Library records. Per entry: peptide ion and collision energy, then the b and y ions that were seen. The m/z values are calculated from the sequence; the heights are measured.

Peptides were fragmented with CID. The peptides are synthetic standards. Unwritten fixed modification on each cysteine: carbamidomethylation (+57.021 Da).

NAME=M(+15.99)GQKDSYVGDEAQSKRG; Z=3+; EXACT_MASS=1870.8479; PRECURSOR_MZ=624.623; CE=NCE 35
205.064 | 4 <b2>
224.137 | 1 <y4²⁺>
231.112 | 2 <b4²⁺>
232.140 | 7 <y2>
288.167 | 2 <y5²⁺>
288.626 | 3 <b5²⁺>
323.685 | 28 <y6²⁺>
332.142 | 3 <b6²⁺>
333.123 | 10 <b3>
360.235 | 10 <y3>
388.206 | 51 <y7²⁺>
413.674 | 7 <b7²⁺>
445.720 | 22 <y8²⁺>
447.267 | 59 <y4>
461.218 | 4 <b4>
463.208 | 10 <b8²⁺>
474.231 | 74 <y9²⁺>
523.765 | 29 <y10²⁺>
549.232 | 22 <b10²⁺>
575.326 | 100 <y5>
576.245 | 55 <b5>
605.297 | 37 <y11²⁺>
613.753 | 10 <b11²⁺>
646.363 | 66 <y6>
648.813 | 65 <y12²⁺>
649.272 | 65 <b12²⁺>
663.277 | 13 <b6>
706.326 | 82 <y13²⁺>
713.301 | 6 <b13²⁺>
756.817 | 4 <b14²⁺>
770.374 | 57 <y14²⁺>
775.406 | 34 <y7>
826.340 | 75 <b7>
834.403 | 11 <y15²⁺>
862.914 | 16 <y16²⁺>
890.433 | 19 <y8>
898.915 | 1 <b16²⁺>
925.408 | 29 <b8>
947.454 | 73 <y9>
982.430 | 7 <b9>
1046.522 | 10 <y10>
1097.457 | 27 <b10>
1209.586 | 1 <y11>
1226.499 | 5 <b11>
1296.618 | 1 <y12>
1297.536 | 4 <b12>
1411.645 | 1 <y13>
1425.595 | 1 <b13>
//

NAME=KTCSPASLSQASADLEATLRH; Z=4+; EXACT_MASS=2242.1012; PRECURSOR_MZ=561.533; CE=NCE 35
156.077 | 1 <y1>
176.108 | 1 <y4³⁺>
213.135 | 1 <y3²⁺>
230.150 | 1 <b2>
239.110 | 1 <b4²⁺>
242.801 | 1 <y6³⁺>
263.658 | 1 <y4²⁺>
280.496 | 1 <y7³⁺>
287.636 | 2 <b5²⁺>
299.177 | 1 <y5²⁺>
312.178 | 2 <y2>
323.155 | 2 <b6²⁺>
342.517 | 1 <y9³⁺>
363.698 | 1 <y6²⁺>
366.671 | 3 <b7²⁺>
371.528 | 1 <y10³⁺>
390.181 | 1 <b3>
395.207 | 1 <y11³⁺>
420.240 | 4 <y7²⁺>
423.213 | 11 <b8²⁺>
425.262 | 2 <y3>
437.893 | 6 <y12³⁺>
466.904 | 52 <y13³⁺>
477.213 | 7 <b4>
504.599 | 11 <y14³⁺>
513.272 | 10 <y9²⁺>
526.310 | 4 <y4>
530.758 | 14 <b10²⁺>
533.609 | 5 <y15³⁺>
556.788 | 1 <y10²⁺>
557.288 | 1 <y16³⁺>
566.277 | 1 <b11²⁺>
574.265 | 1 <b5>
589.639 | 3 <y17³⁺>
592.307 | 41 <y11²⁺>
597.347 | 4 <y5>
609.793 | 1 <b12²⁺>
618.650 | 1 <y18³⁺>
645.302 | 9 <b6>
645.311 | 9 <b13²⁺>
656.336 | 55 <y12²⁺>
699.852 | 100 <y13²⁺>
702.825 | 1 <b14²⁺>
705.676 | 3 <y20³⁺>
726.389 | 3 <y6>
732.334 | 10 <b7>
756.394 | 8 <y14²⁺>
759.367 | 1 <b15²⁺>
799.910 | 13 <y15²⁺>
835.429 | 1 <y16²⁺>
839.473 | 1 <y7>
845.419 | 10 <b8>
859.407 | 1 <b17²⁺>
927.471 | 1 <y18²⁺>
932.451 | 2 <b9>
954.500 | 1 <y8>
966.473 | 1 <b19²⁺>
1007.487 | 1 <y19²⁺>
1025.537 | 1 <y9>
1058.010 | 1 <y20²⁺>
1060.509 | 1 <b10>
1311.665 | 1 <y12>
1398.697 | 1 <y13>
//

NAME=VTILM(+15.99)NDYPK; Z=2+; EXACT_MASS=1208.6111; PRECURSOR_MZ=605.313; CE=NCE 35
201.123 | 11 <b2>
244.166 | 41 <y2>
314.207 | 8 <b3>
392.171 | 2 <y6²⁺>
407.229 | 32 <y3>
427.292 | 12 <b4>
448.713 | 13 <y7²⁺>
505.255 | 100 <y8²⁺>
522.256 | 8 <y4>
555.779 | 25 <y9²⁺>
574.327 | 20 <b5>
636.299 | 31 <y5>
688.370 | 3 <b6>
783.334 | 83 <y6>
803.397 | 21 <b7>
896.418 | 96 <y7>
966.460 | 31 <b8>
1009.502 | 58 <y8>
1063.513 | 7 <b9>
1110.550 | 6 <y9>
//